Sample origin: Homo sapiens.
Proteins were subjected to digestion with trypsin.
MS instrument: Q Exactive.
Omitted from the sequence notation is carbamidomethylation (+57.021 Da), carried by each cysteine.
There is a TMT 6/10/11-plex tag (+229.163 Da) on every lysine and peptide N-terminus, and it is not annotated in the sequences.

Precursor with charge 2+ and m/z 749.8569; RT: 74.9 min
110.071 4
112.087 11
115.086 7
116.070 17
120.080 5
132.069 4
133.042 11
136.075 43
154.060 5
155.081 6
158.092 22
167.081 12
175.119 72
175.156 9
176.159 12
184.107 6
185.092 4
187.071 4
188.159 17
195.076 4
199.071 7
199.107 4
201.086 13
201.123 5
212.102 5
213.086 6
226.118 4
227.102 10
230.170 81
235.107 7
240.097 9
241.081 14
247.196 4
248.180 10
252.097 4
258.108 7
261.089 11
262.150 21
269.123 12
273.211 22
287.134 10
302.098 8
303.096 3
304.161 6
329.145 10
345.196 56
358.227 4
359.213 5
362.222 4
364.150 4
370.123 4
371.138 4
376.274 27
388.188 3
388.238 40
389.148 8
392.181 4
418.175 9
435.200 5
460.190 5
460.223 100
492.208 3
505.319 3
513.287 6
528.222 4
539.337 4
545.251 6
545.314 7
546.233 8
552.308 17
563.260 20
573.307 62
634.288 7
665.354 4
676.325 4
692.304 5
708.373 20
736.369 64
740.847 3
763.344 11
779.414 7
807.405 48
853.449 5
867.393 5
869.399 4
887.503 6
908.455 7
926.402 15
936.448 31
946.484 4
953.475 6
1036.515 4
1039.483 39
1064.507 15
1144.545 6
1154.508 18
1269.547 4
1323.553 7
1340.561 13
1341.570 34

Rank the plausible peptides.
DDLYAEQMER (firm)

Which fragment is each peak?
immonium R-NH3: 112.09
immonium Y: 136.08
y1-NH3: 158.09
y1: 175.12
int(AE): 201.09
whole tag: 230.17
int(YA): 235.11
int(EQ-H2O): 240.10
int(EQ): 258.11
int(ME): 261.09
y2-NH3: 287.13
y2: 304.16
int(AEQ): 329.15
b1: 345.20
int(YAE): 364.15
int(EQM-H2O): 371.14
int(EQM): 389.15
int(DLY): 392.18
y3-NH3: 418.18
y3: 435.20
b2: 460.22
int(YAEQ): 492.21
y4-H2O: 545.25
a3: 545.31
y4-NH3: 546.23
y4: 563.26
b3: 573.31
y5: 692.30
a4: 708.37
b4: 736.37
prec-H2O(2+): 740.85
y6: 763.34
a5: 779.41
b5: 807.41
a6: 908.46
y7: 926.40
b6: 936.45
a7: 1036.52
y8: 1039.48
b7: 1064.51
y9: 1154.51

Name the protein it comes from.
FACT complex subunit SPT16 (SUPT16H, Q9Y5B9), residues 761 to 770.